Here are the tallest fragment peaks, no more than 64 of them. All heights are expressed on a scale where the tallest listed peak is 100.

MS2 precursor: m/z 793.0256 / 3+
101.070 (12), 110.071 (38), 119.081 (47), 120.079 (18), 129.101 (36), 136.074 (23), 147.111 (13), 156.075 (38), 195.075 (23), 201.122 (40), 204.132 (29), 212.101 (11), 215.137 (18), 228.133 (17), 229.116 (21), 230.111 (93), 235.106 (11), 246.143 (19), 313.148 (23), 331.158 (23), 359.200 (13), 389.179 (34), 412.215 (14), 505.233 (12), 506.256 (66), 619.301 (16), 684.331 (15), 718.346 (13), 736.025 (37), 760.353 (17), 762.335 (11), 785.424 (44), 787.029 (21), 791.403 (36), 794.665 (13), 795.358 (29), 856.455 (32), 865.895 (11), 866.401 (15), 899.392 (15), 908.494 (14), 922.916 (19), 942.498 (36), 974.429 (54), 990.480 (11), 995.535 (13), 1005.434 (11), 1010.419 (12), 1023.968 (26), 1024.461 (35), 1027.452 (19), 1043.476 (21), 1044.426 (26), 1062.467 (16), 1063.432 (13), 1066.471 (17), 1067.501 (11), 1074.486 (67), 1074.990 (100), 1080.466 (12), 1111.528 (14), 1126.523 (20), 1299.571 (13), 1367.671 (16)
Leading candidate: TQTVCNFTDGALVQHQEWDGK (confidence 0.99)
Theoretical neutral mass: 2376.0805 Da; Precursor mass error: -10.7 ppm; Bond coverage: 13 of 20; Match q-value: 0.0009; Residues whose order the peaks leave open: T1-Q2, F7-D9, G10-L12, Q16-E17, W18-D19
Labelled peaks:
- 1074.990: y19++ M+1
- 230.111: b2
- 1074.486: y19++
- 974.429: y17++
- 110.071: imm. H
- 129.101: y1-H2O
- 1024.461: y18++ M+1
- 204.132: y2
- 1023.968: y18++
- 313.148: b3-H2O
- 331.158: b3
- 787.029: p-H2O+++
- 1126.523: y9
- 1027.452: y8
- 922.916: y16++
- 120.079: imm. F
- 1367.671: y12
- 684.331: y12++
- 899.392: y7
- 866.401: y15++ M+1
- 412.215: b4-H2O
- 147.111: y1
- 101.070: imm. Q
- 1010.419: b9
- 505.233: y4
- 212.101: b2-H2O
- 762.335: y6
- 865.895: y15++

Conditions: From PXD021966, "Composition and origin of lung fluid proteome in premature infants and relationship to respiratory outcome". The sample was sourced from Homo sapiens. Recorded for this sample: material: tracheal aspirate; clinical group: intubated premature infant with lung injury. The digest was prepared with trypsin. The mass spectrometer used was Q Exactive, with HCD as the fragmentation method.